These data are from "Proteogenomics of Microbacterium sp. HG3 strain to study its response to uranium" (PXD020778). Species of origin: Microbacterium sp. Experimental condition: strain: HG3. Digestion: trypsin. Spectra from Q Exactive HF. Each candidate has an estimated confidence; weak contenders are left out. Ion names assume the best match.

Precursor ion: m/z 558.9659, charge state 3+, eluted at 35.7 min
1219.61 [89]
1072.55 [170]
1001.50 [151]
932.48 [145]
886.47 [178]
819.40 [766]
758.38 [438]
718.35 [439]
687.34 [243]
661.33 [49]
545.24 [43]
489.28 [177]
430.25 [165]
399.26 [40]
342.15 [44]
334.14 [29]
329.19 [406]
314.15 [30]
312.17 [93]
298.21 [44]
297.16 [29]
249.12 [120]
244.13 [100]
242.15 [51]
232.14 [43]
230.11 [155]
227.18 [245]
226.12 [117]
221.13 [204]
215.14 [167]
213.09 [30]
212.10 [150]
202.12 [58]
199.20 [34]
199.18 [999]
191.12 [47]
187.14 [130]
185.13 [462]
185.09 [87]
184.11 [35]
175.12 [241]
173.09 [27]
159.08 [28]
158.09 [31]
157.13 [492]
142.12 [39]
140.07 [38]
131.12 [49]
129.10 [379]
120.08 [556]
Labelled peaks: 175.12: y_1 | 232.14: y_2 | 329.19: y_3 | 430.25: y_4 | 687.34: y_6 | 758.38: y_7 | 886.47: y_8 | 1001.50: y_9 | 1219.61: y_11 | 227.18: b_2 | 158.09: y_1-NH3 | 312.17: y_3-NH3 | 199.18: a_2 | 202.12: int(QT-CO) | 212.10: int(QT-H2O) | 221.13: int(TF-CO) | 230.11: int(QT) | 242.15: int(LQ) | 244.13: int(DK) | 249.12: int(TF) | 334.14: int(FAD) | 120.08: F immonium
Proposed peptide: LLQTFADKAEQTPGR (99%)
PTMs: none
Chemical formula: C73H119N21O24
Measured neutral mass: 1673.876 Da
Stretches of unproven order: Q3-T4, F5-A6, E10-Q11
Further peaks fit a co-eluting peptide: ALITGGDSGIGR/2 at m/z 558.80, with 185.13: b_2 | 298.21: b_3 | 399.26: b_4 | 489.28: y_5 | 661.33: y_7 | 718.35: y_8 | 819.40: y_9 | 932.48: y_10